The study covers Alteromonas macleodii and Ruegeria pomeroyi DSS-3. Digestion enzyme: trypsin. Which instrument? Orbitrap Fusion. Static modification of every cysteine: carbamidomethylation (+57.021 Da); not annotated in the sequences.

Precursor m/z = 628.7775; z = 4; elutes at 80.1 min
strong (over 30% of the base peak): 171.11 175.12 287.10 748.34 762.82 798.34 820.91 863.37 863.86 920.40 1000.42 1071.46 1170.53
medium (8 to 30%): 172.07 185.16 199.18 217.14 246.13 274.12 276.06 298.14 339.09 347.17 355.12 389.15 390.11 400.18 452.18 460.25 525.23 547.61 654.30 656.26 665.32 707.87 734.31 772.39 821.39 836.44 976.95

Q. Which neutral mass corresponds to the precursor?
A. The m/z less the proton mass (1.00728), all multiplied by 4, is 2511.081 Da.

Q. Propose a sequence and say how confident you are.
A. IGNDCLLMAGCHVAHDCQLGDR (secure, 99%)

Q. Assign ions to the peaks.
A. 171.11 (b2), 172.07 (GN internal), 175.12 (y1), 246.13 (CL-28 internal), 274.12 (CL internal), 276.06 (DC internal), 287.10 (GND internal), 347.17 (y3), 355.12 (GCH internal), 389.15 (DCL internal), 390.11 (NDC internal), 400.18 (b4), 460.25 (y4), 654.30 (y11^2), 656.26 (b6-17), 734.31 (y12^2), 748.34 (y6), 762.82 (y13^2), 798.34 (y14^2), 863.37 (y7), 863.86 (y15^2), 920.40 (y16^2), 976.95 (y17^2), 1000.42 (y8), 1071.46 (y9), 1170.53 (y10)

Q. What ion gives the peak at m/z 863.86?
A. m/z 863.86: y15^2, the last 15 residues (MAGCHVAHDCQLGDR), charge 2+.